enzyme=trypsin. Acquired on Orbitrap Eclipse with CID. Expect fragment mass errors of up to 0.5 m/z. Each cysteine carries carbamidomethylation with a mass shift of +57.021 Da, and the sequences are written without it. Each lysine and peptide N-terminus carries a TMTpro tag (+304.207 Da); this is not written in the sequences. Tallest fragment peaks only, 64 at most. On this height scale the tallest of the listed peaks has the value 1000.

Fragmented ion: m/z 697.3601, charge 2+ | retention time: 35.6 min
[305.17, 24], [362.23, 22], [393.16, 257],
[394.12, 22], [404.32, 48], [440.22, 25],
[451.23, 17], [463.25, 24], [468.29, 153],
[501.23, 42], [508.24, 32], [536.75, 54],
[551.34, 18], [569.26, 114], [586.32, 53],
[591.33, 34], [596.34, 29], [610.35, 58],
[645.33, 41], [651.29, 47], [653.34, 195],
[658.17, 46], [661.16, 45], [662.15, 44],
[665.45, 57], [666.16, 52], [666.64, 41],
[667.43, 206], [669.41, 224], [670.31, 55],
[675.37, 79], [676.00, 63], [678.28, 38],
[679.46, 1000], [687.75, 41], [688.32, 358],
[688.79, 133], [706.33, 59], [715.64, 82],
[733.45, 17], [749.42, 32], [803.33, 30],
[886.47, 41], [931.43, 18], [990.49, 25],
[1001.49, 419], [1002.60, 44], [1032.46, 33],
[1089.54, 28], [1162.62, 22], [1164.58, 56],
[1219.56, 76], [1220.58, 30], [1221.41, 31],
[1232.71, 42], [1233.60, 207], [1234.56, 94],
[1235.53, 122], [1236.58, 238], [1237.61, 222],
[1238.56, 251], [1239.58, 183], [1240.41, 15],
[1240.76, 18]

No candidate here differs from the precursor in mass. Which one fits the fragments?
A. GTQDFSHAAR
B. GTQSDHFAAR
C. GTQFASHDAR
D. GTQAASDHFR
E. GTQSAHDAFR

E

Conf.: firm, 99%
Ions assigned: 305.17 -> y2-NH3, 362.23 -> b1, 393.16 -> y3, 394.12 -> y3 isotope, 463.25 -> b2, 508.24 -> y4, 591.33 -> b3, 645.33 -> y5, 678.28 -> b4, 688.32 -> precursor-H2O^2, 749.42 -> b5, 803.33 -> y7, 886.47 -> b6, 931.43 -> y8, 1001.49 -> b7, 1002.60 -> b7 isotope, 1032.46 -> y9, 1219.56 -> b9, 1220.58 -> b9 isotope